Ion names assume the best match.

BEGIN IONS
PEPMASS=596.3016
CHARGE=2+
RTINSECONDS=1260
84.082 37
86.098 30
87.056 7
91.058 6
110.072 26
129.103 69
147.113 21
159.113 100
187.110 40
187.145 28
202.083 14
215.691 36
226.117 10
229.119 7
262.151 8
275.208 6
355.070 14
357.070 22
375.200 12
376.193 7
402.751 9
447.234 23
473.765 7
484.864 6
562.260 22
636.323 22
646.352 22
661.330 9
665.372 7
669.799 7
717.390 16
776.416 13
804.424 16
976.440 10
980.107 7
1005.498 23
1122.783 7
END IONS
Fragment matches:
- y(1) +K, 147.113
- y(3) +NN, 375.200
- y(6) +GTL, 646.352
- y(7) +A, 717.390
- y(8) +S, 804.424
- y(10) +SN, 1005.498
- b(2) +SV, 187.110
- y(1)-H2O, 129.103
- a(2), 159.113
- imm K-NH3, 84.082
- imm L/I, 86.098
- imm N, 87.056
Suggested sequence: SVSNSAGTLNNK
How sure: confident, 99%
Modifications: none; Species: Plasmodium falciparum

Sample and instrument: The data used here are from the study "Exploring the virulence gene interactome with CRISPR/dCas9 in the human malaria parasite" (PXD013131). Sample: Plasmodium falciparum 3D7. Sample conditions: strain: 3D7. The proteins had been digested by trypsin. Instrument = Q Exactive HF-X; fragmentation = HCD.